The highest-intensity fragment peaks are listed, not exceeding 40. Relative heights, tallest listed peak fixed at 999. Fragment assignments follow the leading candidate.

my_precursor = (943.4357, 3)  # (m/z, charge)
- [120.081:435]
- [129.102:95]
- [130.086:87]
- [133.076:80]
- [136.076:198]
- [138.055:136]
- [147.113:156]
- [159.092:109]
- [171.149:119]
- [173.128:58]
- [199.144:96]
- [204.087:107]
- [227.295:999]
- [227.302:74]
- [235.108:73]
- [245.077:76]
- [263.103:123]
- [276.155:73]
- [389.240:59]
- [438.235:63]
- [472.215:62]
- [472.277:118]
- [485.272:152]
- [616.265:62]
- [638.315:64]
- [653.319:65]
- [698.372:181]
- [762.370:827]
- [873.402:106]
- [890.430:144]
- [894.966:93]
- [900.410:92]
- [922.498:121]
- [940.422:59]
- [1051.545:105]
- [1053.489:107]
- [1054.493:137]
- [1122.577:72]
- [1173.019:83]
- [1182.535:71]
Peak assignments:
- y6, 762.370
- immonium F, 120.081
- immonium Y, 136.076
- y6-CH4SO, 698.372
- y1, 147.113
- b5, 485.272
- y7, 890.430
- y8 iso1, 1054.493
- internal FD, 263.103
- b10, 922.498
- a2, 171.149
- y4-CH4SO, 472.277
- y8, 1053.489
- y7-NH3, 873.402
- b11, 1051.545
- b2, 199.144
- y1-H2O, 129.102
- y1-NH3, 130.086
- internal DE, 245.077
- y2, 276.155
- internal FD-CO, 235.108
- b12, 1122.577
- y9, 1182.535
- internal PSGPV, 438.235
- internal PEM(+15.99)LE, 616.265
- y3, 389.240
Plausible peptides:
- VVANTPSGPVEAFDFDEYQPEM(+15.99)LEK (80%)
- VVANTPSGPVEAFDFDEYQP(+15.99)EMLEK (15%)
Neutral mass: 2827.285 Da

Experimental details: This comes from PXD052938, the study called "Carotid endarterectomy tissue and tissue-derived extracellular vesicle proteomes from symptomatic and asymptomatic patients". The origin of the sample is Homo sapiens. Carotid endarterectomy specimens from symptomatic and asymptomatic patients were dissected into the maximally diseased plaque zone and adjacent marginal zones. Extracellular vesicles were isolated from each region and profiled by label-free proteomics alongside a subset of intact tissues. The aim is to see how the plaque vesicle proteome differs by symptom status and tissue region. enzyme=trypsin. Precursors were fragmented using HCD; instrument: Orbitrap Exploris 480.